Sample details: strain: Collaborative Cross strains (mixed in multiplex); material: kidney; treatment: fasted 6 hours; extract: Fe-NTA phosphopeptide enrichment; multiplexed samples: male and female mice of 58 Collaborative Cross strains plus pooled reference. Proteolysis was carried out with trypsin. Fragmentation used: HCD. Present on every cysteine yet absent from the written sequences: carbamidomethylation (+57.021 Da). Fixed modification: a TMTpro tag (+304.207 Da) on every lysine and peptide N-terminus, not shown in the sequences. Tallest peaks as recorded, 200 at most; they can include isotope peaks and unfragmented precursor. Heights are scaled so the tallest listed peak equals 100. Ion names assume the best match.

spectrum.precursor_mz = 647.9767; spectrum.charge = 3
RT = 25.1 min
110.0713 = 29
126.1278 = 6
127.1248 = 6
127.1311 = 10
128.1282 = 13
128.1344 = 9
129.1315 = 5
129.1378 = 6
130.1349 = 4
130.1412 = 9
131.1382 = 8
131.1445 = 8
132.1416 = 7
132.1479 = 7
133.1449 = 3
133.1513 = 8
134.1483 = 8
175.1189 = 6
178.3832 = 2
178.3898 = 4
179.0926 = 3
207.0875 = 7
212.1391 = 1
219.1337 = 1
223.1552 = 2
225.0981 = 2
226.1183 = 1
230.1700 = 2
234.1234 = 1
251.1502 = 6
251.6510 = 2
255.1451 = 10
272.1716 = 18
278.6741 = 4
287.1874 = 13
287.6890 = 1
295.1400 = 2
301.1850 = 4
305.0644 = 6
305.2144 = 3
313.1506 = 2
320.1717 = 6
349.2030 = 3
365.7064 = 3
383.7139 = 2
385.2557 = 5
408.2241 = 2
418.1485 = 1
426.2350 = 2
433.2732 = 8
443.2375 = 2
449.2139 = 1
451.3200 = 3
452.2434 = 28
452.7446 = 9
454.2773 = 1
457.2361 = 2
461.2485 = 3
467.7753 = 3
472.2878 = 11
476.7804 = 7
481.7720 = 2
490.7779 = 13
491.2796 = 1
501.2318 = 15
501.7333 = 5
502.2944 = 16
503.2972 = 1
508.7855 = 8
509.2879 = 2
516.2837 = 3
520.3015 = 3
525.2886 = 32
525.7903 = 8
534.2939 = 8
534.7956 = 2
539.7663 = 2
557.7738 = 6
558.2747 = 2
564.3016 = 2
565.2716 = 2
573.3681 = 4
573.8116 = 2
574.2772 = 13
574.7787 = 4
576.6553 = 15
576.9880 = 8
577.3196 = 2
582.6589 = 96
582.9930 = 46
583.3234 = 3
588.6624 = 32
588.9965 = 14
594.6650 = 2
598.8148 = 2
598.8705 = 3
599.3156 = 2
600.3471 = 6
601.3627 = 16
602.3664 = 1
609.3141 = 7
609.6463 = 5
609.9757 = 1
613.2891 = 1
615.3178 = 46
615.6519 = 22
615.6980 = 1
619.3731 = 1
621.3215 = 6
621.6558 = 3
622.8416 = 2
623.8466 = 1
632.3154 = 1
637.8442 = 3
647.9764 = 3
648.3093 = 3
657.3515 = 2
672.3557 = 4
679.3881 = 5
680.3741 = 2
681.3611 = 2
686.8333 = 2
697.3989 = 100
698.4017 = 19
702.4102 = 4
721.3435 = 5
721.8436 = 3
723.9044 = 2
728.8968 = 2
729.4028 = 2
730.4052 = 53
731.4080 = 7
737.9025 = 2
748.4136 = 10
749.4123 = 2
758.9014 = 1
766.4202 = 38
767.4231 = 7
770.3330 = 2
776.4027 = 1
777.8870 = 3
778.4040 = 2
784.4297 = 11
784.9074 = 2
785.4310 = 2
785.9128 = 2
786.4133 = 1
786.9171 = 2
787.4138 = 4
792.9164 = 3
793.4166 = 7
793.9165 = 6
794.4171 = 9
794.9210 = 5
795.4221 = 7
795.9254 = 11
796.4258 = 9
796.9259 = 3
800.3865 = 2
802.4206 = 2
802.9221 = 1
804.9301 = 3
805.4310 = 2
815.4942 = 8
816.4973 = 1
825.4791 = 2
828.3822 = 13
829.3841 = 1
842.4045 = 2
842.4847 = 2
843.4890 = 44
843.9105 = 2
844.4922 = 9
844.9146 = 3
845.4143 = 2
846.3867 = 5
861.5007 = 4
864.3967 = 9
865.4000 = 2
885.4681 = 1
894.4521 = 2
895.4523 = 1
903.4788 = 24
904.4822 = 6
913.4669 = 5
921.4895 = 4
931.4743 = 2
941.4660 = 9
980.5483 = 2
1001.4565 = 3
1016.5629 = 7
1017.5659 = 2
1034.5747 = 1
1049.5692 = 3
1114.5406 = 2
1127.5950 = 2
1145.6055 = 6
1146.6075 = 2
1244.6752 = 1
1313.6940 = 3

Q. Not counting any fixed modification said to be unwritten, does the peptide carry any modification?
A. Yes, as follows: phosphorylation on S2 and phosphorylation on S7.

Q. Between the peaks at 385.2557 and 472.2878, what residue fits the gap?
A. Here the gap is 87.0321, a match for serine (S) with its residue mass of 87.0320.

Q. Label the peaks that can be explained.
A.
110.0713: immonium H
126.1278: reporter ion
127.1248: reporter ion
127.1311: reporter ion
128.1282: reporter ion
128.1344: reporter ion
129.1315: reporter ion
129.1378: reporter ion
130.1349: reporter ion
130.1412: reporter ion
131.1382: reporter ion
131.1445: reporter ion
132.1416: reporter ion
132.1479: reporter ion
133.1449: reporter ion
133.1513: reporter ion
134.1483: reporter ion
175.1189: y1
223.1552: int. LH-CO
226.1183: int. PQ
251.1502: int. LH
255.1451: y2-NH3
272.1716: y2
295.1400: int. PQS-H2O
305.0644: int. HS[Phospho]
305.2144: tag ion
313.1506: int. PQS
349.2030: y6 2+
383.7139: y7-H3PO4 2+
385.2557: y3
418.1485: int. LHS[Phospho]
426.2350: int. PQSL
433.2732: b1
452.2434: y8-H3PO4 2+
452.7446: y8-H3PO4 2+ isotope
454.2773: y4-H2O
472.2878: y4
490.7779: b6-H3PO4 2+
491.2796: b6-H3PO4 2+ isotope
501.2318: y8 2+
501.7333: y8 2+ isotope
502.2944: b2-H3PO4
503.2972: b2-H3PO4 isotope
508.7855: y9-H3PO4 2+
509.2879: y9-H3PO4 2+ isotope
539.7663: b6 2+
557.7738: y9 2+
558.2747: y9 2+ isotope
574.2772: b7-H3PO4 2+
574.7787: b7-H3PO4 2+ isotope
600.3471: y5
601.3627: b3-H3PO4
602.3664: b3-H3PO4 isotope
613.2891: y10-H2O 2+
615.3178: parent-H3PO4 3+
615.6519: parent-H3PO4 3+ isotope
622.8416: y11-H3PO4 2+
647.9764: parent 3+
648.3093: parent 3+ isotope
679.3881: y6-H2O
680.3741: y6-NH3
686.8333: b9-H3PO4 2+
697.3989: y6
698.4017: y6 isotope
730.4052: b4-H3PO4
731.4080: b4-H3PO4 isotope
766.4202: y7-H3PO4
767.4231: y7-H3PO4 isotope
770.3330: b10-H2O 2+
800.3865: a4
828.3822: b4
829.3841: b4 isotope
843.4890: b5-H3PO4
844.4922: b5-H3PO4 isotope
846.3867: y7-H2O
864.3967: y7
865.4000: y7 isotope
903.4788: y8-H3PO4
904.4822: y8-H3PO4 isotope
913.4669: a5
941.4660: b5
980.5483: b6-H3PO4
1001.4565: y8
1016.5629: y9-H3PO4
1017.5659: y9-H3PO4 isotope
1114.5406: y9
1145.6055: y10-H3PO4
1146.6075: y10-H3PO4 isotope
1244.6752: y11-H3PO4

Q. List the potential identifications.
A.
1. QS[Phospho]VELHS[Phospho]PQSLPR | 0.99